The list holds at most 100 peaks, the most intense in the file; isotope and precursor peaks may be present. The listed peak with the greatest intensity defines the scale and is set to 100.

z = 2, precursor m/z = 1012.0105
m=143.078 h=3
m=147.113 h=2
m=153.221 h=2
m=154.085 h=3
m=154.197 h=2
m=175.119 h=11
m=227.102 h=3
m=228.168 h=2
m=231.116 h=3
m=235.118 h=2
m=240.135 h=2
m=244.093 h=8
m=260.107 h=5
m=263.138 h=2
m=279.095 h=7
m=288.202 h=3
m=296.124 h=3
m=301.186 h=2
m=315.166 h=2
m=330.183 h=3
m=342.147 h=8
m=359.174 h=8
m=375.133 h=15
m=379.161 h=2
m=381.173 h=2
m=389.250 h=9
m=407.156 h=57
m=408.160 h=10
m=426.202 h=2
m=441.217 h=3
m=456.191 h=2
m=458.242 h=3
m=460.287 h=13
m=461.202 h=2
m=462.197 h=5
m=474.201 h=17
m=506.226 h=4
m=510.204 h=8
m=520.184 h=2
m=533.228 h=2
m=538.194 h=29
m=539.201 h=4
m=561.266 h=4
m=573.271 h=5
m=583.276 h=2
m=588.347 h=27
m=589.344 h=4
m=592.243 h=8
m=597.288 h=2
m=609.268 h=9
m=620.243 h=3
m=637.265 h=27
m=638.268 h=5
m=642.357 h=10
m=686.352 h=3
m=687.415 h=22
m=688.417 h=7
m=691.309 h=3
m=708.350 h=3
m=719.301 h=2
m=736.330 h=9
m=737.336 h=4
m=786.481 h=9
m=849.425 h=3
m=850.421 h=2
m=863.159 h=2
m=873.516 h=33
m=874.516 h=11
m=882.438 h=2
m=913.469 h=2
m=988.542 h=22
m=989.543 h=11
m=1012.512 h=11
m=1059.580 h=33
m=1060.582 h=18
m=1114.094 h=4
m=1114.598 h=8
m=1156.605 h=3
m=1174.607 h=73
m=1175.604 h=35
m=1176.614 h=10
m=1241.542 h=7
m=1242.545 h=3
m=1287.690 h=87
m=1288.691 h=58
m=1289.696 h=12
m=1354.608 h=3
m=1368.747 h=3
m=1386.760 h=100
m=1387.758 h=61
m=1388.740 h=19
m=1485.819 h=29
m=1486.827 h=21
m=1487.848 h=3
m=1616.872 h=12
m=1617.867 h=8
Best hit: YDQMVVLDADSVVGAATIR
Assignment confidence: 99%
Runners-up: none
Modifications: none | Precursor error: -1.4 ppm | Intensity explained: 86% | Bonds covered: 16 of 18 | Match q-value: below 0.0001 | Protein: Glucans biosynthesis glucosyltransferase H (Pden_1315, A1B1M6) | Protein positions: 241-259 | Protein's organism: Paracoccus denitrificans | Measured neutral mass: 2022.006 Da
Assignments:
1386.760,y14
1287.690,y13
1174.607,y12
1387.758,y14 isotope
1288.691,y13 isotope
407.156,b3
1175.604,y12 isotope
1059.580,y11
873.516,y9
1485.819,y15
538.194,b4
588.347,y6
637.265,b5
687.415,y7
988.542,y10
1486.827,y15 isotope
1060.582,y11 isotope
474.201,int DQMV
375.133,int DQM
460.287,y4
1289.696,y13 2nd isotope
1616.872,y16
989.543,y10 isotope
175.119,y1
874.516,y9 isotope
1176.614,y12 2nd isotope
408.160,b3 isotope
609.268,a5
736.330,b6
786.481,y8
389.250,y3
359.174,int QMV
1617.867,y16 isotope
244.093,int DQ
510.204,a4
688.417,y7 isotope
279.095,b2
260.107,int QM
638.268,b5 isotope
539.201,b4 isotope
589.344,y6 isotope
737.336,b6 isotope
1368.747,y14-H2O
849.425,b7
288.202,y2
620.243,b5-NH3
231.116,int MV
330.183,int MVV
1156.605,y12-H2O
458.242,int QMVV
520.184,b4-H2O
379.161,a3
850.421,b7 isotope
719.301,b6-NH3

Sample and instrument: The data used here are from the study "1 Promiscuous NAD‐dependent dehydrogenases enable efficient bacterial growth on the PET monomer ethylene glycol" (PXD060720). Taxonomy: Paracoccus denitrificans SD1. Recorded for this sample: material: cells. Peptides were generated by digestion with trypsin. Fragmentation was carried out by HCD, with Orbitrap Exploris 480 as the instrument.